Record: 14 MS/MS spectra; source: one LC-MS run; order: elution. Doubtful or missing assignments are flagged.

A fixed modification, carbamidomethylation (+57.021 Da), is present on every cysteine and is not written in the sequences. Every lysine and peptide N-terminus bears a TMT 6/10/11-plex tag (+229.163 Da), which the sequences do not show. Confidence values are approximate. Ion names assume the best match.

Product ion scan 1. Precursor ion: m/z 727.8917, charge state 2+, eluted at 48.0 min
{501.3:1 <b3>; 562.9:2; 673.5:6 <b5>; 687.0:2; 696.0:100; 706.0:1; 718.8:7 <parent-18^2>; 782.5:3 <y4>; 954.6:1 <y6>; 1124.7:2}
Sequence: GTIGDMM(ox)QK (50%); else GTIGDM(ox)MQK (40%)
Protein match: CUE domain-containing protein 2 (CUEDC2, Q9H467); Species: Homo sapiens

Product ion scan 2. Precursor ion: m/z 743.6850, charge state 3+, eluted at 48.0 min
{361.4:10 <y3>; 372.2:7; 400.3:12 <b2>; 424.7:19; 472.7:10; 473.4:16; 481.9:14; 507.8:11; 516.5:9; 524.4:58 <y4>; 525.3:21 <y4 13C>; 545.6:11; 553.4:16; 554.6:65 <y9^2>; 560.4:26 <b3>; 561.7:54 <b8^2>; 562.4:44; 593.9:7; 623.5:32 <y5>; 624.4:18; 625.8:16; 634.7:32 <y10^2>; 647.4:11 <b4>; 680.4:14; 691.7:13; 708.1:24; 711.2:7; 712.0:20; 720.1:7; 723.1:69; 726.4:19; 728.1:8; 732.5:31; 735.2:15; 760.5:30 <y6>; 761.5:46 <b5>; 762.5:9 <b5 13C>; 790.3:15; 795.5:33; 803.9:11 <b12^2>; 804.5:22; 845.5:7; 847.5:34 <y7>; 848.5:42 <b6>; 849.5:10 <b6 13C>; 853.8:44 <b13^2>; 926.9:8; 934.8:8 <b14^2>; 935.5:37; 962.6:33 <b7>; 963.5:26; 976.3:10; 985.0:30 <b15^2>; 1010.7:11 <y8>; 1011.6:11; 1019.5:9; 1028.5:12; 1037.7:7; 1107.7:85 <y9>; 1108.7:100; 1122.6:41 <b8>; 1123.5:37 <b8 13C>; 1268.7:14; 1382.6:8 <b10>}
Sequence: GICSNSNCPYSHVYVSR (99%)
Elemental formula: C91[13C]4H146N27[15N]O30S2; Error: +1.2 ppm; Share of listed intensity explained: 52%; Protein match: Zinc finger CCCH domain-containing protein 3 (ZC3H3, Q8IXZ2); Species: Homo sapiens; Residues whose order the peaks leave open: G1-I2, S16-R17

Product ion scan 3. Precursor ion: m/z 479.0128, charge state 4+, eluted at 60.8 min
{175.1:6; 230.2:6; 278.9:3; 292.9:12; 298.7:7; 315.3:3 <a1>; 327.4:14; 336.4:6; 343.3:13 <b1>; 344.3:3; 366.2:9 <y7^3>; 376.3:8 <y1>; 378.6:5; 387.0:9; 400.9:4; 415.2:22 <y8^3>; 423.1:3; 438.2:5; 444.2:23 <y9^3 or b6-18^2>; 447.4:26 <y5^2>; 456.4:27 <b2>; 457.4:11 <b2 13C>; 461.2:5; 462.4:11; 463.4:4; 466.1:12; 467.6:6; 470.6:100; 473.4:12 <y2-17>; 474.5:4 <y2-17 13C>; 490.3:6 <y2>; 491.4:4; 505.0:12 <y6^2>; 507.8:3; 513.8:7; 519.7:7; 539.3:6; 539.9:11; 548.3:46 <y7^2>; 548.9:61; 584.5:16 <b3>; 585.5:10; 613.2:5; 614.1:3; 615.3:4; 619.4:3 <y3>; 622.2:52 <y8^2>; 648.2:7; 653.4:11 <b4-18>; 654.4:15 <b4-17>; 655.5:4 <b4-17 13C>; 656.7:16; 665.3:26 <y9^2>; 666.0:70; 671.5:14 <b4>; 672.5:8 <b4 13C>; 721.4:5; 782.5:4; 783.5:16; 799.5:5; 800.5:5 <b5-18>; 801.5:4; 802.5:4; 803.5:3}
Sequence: LLQSFSDHHENK (99%)
Elemental formula: C79[13C]8H135N21[15N]2O25; Error: +0.6 ppm; Share of listed intensity explained: 45%; Protein match: Short transient receptor potential channel 4-associated protein (TRPC4AP, Q8TEL6); Species: Homo sapiens; Residues whose order the peaks leave open: none

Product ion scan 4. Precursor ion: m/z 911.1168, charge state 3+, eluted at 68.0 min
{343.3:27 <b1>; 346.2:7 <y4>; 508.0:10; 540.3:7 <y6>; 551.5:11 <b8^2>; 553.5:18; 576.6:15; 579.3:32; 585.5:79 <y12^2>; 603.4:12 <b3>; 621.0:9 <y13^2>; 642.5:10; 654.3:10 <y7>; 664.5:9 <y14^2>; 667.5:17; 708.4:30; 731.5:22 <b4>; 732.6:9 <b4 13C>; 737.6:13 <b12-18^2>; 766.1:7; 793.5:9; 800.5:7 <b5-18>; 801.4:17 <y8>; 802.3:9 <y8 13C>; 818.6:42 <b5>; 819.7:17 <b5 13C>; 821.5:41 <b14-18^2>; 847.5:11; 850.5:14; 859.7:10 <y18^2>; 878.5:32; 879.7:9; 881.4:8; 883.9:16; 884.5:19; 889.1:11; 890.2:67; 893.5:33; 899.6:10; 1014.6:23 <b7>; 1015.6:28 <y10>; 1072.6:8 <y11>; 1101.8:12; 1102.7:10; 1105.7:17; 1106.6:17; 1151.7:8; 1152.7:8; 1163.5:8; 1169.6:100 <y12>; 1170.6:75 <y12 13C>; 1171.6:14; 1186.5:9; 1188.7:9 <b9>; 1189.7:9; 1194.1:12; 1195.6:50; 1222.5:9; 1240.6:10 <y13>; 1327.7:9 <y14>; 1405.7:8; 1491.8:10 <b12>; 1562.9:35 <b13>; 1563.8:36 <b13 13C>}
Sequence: IPYQSPVSSSESAPGTIM(ox)NGHGGGR (99%)
Elemental formula: C112[13C]4H184N33[15N]O40S; Error: +1.9 ppm; Share of listed intensity explained: 55%; Protein match: Ubiquitin-associated protein 2 (UBAP2, Q5T6F2); Species: Homo sapiens; Residues whose order the peaks leave open: P2-Y3, P6-V7, S10-E11, T16-I17, G20-H21, G22-R25

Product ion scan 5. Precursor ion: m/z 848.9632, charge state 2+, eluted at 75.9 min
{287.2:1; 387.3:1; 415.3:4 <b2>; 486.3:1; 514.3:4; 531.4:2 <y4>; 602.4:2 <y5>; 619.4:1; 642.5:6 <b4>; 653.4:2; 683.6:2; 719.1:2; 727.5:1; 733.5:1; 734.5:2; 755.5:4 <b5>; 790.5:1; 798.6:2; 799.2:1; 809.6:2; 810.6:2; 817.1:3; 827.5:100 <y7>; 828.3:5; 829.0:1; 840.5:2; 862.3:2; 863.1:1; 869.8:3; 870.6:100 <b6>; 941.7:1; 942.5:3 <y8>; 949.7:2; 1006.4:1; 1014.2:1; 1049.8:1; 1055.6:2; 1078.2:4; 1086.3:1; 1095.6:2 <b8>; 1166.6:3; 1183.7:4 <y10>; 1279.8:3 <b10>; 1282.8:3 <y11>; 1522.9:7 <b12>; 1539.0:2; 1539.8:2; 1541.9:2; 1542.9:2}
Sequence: GQVQLDPQALQDR (99%)
Elemental formula: C69[13C]4H122N21[15N]O24; Error: +0.7 ppm; Share of listed intensity explained: 78%; Protein match: Breakpoint cluster region protein (BCR, P11274); Species: Homo sapiens; Residues whose order the peaks leave open: G1-Q2, P7-Q8, Q11-D12

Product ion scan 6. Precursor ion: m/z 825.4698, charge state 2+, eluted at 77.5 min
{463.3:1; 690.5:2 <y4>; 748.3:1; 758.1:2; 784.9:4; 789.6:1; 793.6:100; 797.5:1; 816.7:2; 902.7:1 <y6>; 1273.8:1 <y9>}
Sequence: M(ox)NQEIVNLSK (90%)
Elemental formula: C65[13C]8H126N16[15N]2O22S; Error: +1.6 ppm; Share of listed intensity explained: 4%; Protein match: Centromere-associated protein E (CENPE, Q02224); Species: Homo sapiens; Residues whose order the peaks leave open: N2-E4, I5-V6, N7-K10

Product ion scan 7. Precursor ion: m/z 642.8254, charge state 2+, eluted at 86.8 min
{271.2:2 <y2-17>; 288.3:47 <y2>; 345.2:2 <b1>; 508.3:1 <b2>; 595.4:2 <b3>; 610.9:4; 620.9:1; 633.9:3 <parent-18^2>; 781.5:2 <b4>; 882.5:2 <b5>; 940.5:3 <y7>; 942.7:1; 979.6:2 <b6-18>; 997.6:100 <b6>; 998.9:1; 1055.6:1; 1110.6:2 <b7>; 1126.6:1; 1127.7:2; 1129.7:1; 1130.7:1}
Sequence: DYSWTDIR (99%)
Elemental formula: C55[13C]4H86N13[15N]O18; Error: +1.0 ppm; Share of listed intensity explained: 93%; Protein match: Kelch-like protein 7 (KLHL7, Q8IXQ5); Species: Homo sapiens; Residues whose order the peaks leave open: none

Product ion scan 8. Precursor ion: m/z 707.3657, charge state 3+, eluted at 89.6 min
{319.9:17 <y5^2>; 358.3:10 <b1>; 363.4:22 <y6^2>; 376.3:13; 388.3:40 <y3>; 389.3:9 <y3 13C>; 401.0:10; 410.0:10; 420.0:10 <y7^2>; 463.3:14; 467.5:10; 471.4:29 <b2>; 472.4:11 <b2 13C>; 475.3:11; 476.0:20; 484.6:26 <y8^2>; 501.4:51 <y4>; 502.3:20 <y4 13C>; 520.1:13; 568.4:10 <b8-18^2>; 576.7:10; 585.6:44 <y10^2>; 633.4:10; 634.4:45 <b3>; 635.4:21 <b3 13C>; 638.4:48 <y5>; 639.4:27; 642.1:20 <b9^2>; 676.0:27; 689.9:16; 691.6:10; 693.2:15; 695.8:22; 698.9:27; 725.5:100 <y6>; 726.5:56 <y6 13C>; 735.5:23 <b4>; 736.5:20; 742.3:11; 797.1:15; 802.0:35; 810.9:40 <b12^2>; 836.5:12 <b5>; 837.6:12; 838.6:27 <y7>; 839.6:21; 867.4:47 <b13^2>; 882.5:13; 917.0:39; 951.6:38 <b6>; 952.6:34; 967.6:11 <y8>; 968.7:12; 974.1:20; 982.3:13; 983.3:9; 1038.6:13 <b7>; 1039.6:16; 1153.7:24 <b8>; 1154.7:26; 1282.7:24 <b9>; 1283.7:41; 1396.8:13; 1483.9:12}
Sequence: QIYTTDSDEISHIVNR (99%)
Elemental formula: C88[13C]4H147N24[15N]O32; Error: +0.2 ppm; Share of listed intensity explained: 58%; Protein match: Ewing's tumor-associated antigen 1 (ETAA1, Q9NY74); Species: Homo sapiens; Residues whose order the peaks leave open: V14-R16

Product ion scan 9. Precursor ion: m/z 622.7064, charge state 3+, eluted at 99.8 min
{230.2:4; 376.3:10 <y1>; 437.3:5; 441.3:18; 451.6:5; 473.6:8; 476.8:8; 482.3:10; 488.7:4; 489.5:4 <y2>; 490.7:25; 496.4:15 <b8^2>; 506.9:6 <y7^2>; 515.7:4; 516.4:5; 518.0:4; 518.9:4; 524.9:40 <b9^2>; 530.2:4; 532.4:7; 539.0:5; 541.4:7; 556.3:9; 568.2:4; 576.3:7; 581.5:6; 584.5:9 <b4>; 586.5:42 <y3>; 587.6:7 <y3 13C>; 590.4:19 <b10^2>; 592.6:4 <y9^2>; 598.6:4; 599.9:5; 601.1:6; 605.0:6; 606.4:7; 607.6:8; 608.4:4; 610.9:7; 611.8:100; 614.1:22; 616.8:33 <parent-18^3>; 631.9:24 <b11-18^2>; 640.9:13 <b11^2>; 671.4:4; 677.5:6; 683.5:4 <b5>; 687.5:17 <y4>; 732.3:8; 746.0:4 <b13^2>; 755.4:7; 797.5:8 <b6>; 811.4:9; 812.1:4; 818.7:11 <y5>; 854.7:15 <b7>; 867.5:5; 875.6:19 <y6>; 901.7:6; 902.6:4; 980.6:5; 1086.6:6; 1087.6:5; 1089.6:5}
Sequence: AAIVVNGHGMTPLK (99%)
Elemental formula: C78[13C]8H146N20[15N]2O21S; Error: +0.6 ppm; Share of listed intensity explained: 44%; Protein match: Protein fem-1 homolog B (FEM1B, Q9UK73); Species: Homo sapiens; Residues whose order the peaks leave open: A1-V4

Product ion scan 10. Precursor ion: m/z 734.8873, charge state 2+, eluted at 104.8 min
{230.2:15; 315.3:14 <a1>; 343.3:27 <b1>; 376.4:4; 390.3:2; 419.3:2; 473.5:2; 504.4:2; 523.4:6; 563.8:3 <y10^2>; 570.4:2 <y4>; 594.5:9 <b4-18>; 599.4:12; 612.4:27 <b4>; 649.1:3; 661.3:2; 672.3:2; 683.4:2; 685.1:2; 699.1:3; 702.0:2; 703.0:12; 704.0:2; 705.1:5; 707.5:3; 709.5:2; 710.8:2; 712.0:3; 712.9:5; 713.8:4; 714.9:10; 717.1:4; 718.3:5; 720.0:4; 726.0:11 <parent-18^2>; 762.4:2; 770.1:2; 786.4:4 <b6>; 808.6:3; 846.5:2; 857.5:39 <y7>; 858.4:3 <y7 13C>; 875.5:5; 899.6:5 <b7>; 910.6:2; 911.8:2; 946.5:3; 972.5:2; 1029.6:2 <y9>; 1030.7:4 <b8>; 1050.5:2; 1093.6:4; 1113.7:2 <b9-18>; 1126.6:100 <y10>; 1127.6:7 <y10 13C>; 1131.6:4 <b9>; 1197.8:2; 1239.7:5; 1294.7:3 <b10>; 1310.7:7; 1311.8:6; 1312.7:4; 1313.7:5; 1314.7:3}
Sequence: LPGDSSLMTYR (99%)
Elemental formula: C61[13C]4H106N15[15N]O20S; Error: +0.4 ppm; Share of listed intensity explained: 60%; Protein match: DDB1- and CUL4-associated factor 11 (DCAF11, Q8TEB1); Species: Homo sapiens; Residues whose order the peaks leave open: G3-D4

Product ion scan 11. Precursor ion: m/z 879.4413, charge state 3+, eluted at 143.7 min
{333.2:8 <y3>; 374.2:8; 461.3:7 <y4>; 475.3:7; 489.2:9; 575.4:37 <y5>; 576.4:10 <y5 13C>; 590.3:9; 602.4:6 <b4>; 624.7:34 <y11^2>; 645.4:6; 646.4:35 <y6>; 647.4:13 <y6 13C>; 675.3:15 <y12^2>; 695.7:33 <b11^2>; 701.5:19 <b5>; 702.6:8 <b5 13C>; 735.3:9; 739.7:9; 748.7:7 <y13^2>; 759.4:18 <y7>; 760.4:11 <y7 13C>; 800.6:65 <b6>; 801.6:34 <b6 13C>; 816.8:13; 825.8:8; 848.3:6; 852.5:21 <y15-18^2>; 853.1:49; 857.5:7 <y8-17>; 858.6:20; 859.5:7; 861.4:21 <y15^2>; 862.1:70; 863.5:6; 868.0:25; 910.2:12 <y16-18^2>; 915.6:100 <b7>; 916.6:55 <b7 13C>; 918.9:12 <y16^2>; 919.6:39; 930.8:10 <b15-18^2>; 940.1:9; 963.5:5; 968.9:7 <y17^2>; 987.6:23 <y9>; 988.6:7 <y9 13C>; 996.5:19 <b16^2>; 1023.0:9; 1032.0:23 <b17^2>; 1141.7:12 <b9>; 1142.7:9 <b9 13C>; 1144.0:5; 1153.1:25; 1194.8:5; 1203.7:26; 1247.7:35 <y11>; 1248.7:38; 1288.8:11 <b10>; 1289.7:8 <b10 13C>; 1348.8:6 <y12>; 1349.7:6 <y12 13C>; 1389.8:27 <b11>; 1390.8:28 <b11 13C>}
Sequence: AAETVVDPEM(ox)TPYLDIANQTGR (99%)
Elemental formula: C110[13C]4H183N28[15N]O40S; Error: +0.7 ppm; Share of listed intensity explained: 66%; Protein match: NEDD8 ultimate buster 1 (NUB1, Q9Y5A7); Species: Homo sapiens; Residues whose order the peaks leave open: A1-T4, P8-E9, P12-Y13, L14-D15, T20-R22

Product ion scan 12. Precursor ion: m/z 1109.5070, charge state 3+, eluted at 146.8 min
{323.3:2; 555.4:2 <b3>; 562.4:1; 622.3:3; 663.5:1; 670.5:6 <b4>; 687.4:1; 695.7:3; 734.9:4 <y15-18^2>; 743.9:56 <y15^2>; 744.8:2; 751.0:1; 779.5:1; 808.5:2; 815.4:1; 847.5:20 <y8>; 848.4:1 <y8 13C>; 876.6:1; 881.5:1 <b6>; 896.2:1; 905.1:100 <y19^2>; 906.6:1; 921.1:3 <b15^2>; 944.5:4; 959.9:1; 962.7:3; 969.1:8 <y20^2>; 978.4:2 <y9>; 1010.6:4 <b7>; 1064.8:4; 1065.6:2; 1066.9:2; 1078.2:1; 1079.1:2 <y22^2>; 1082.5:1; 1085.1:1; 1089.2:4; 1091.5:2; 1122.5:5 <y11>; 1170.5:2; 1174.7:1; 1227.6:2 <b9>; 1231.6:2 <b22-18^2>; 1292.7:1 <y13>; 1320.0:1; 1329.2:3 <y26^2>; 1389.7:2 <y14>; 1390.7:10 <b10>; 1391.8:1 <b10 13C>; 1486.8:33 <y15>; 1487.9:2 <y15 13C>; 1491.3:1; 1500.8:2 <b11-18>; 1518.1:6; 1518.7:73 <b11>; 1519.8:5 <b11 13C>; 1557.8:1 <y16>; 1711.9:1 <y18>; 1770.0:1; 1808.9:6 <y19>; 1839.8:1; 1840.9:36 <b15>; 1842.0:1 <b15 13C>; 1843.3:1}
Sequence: DPLDPNECGYQPPGAPPGLGSMPSSSCGPR (99%)
Elemental formula: C137[13C]4H217N38[15N]O48S3; Error: -0.4 ppm; Share of listed intensity explained: 86%; Protein match: Ribonuclease P protein subunit p25-like protein (RPP25L, Q8N5L8); Species: Homo sapiens; Residues whose order the peaks leave open: D1-L3, P5-N6, P13-G14, G18-L19, G20-S21, P23-R30

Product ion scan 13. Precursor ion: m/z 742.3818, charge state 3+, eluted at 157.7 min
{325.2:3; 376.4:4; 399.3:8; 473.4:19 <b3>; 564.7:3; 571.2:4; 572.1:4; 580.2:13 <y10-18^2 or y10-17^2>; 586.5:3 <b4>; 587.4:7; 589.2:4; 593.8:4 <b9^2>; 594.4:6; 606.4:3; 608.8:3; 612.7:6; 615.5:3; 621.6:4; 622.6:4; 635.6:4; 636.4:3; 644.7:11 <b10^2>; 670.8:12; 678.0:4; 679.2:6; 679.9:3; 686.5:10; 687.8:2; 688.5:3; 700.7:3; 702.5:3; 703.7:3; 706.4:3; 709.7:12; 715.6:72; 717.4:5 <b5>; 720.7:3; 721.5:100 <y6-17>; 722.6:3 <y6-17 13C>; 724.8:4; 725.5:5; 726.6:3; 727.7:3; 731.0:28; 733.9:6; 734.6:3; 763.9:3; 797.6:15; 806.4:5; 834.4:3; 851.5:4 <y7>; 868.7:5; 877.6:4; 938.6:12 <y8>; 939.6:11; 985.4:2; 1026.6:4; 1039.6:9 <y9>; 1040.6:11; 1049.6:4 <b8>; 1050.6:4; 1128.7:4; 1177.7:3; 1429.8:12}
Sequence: VSGLMM(ox)ANHTSISSLFER (80%); else VSGLM(ox)MANHTSISSLFER (10%)
Protein match: Tubulin gamma-1 chain (TUBG1, P23258); Species: Homo sapiens

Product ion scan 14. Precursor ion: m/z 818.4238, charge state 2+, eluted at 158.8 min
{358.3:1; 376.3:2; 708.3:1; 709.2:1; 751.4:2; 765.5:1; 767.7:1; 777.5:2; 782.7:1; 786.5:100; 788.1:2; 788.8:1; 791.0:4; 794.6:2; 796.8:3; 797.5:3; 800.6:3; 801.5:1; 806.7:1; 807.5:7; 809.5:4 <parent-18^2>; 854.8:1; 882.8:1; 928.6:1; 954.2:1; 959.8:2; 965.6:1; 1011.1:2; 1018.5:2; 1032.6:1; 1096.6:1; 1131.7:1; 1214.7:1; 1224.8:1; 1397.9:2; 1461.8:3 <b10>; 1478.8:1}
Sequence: QM(ox)LFYVTAFDR (90%)
Elemental formula: C73[13C]4H115N16[15N]O20S; Error: +0.1 ppm; Share of listed intensity explained: 4%; Protein match: E3 ubiquitin-protein ligase TRIP12 (TRIP12, Q14669); Species: Homo sapiens; Residues whose order the peaks leave open: Q1-D10

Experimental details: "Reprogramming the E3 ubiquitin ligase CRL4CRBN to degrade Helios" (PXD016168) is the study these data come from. Sample species: Homo sapiens. The sample: run type: fraction series; strain: Jurkat; material: cells; health: T-cell acute lymphoblastic leukemia cell line; time: 4 hours; tmt channels: vehicle (DMSO) x3, ALV1 1 µM, ALV2 1 µM; fraction: 19. Cleaved with trypsin. Instrument used: Orbitrap Fusion Lumos. Fragmentation used: CID. Fragment masses are of low resolution, good to about 0.5 m/z.